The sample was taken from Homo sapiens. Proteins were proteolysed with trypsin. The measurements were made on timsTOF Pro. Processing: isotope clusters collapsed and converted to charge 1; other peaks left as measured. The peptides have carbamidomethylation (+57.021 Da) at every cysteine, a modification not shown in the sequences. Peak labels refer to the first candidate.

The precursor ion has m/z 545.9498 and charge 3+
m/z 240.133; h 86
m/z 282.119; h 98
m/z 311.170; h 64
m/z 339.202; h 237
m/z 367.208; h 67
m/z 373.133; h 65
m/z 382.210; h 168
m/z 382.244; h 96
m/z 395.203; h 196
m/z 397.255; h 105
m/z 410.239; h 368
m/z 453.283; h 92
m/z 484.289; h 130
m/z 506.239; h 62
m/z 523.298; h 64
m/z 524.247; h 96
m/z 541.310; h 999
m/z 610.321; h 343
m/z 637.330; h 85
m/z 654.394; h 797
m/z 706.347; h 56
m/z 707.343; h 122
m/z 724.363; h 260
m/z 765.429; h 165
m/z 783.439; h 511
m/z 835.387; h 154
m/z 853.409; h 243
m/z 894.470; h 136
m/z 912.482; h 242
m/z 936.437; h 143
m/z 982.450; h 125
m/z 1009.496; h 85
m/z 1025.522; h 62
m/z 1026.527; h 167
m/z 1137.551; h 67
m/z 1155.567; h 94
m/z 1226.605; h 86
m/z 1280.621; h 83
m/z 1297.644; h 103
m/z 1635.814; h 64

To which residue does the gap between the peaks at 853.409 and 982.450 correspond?
Subtraction gives 129.041, which matches the residue mass of glutamate (E) (129.043).

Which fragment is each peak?
397.255: y3 +HIK; 484.289: y4 +S; 541.310: y5 +G; 654.394: y6 +I; 783.439: y7 +E; 912.482: y8 +E; 1026.527: y9 +N; 1155.567: y10 +E; 1226.605: y11 +A; 1297.644: y12 +A; 240.133: b3 +PAA; 339.202: b4 +V; 410.239: b5 +A; 610.321: b7 +AE; 724.363: b8 +N; 853.409: b9 +E; 982.450: b10 +E; 523.298: y5-18; 765.429: y7-18; 894.470: y8-18; 1009.496: y9-17; 1137.551: y10-18; 1280.621: y12-17; 706.347: b8-18; 707.343: b8-17; 382.244: a5; 282.119: int. GSH; 373.133: int. ENE; 395.203: int. IGSH

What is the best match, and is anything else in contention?
PAAVAAENEEIGSHIK
Confidence: confident

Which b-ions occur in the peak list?
b3, b4, b5, b7, b8, b9 and b10.

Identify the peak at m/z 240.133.
m/z 240.133 is assigned as b3, that is, the first 3 residues (PAA), charge 1+.

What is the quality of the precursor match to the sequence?
Error in ppm: +0.7 (calculated m/z 545.9494).